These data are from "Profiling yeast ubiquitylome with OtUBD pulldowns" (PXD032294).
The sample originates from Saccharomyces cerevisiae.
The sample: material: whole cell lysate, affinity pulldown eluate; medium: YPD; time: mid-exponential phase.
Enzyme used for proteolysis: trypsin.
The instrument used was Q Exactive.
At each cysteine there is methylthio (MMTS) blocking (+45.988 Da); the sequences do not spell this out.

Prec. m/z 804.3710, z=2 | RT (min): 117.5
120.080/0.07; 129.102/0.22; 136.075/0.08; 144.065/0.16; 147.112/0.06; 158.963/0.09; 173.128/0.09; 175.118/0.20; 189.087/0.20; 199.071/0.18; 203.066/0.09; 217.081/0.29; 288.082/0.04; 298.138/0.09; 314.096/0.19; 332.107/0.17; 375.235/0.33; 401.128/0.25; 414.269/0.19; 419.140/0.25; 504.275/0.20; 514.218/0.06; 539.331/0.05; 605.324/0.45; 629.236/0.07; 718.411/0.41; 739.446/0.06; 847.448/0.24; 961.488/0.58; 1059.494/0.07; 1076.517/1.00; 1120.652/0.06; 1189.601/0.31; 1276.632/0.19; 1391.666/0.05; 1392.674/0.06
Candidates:
* DTDSLDNELTESLR	confident
Elemental formula: C64H106N18O30; Mass error: -3.0 ppm; Matched intensity: 82%; Species: Saccharomyces cerevisiae; Observed mass: 1606.727 Da
Peaks accounted for:
y9 1076.52
y8 961.49
y5 605.32
y6 718.41
y3 375.24
y10 1189.60
b2 217.08
b4 419.14
b4-H2O 401.13
y7 847.45
a2 189.09
y4 504.28
y1 175.12
y11 1276.63
b3-H2O 314.10
b2-H2O 199.07
b3 332.11
internal DS 203.07
b6-H2O 629.24
y9-NH3 1059.49
b5-H2O 514.22
y12 iso1 1392.67
y12 1391.67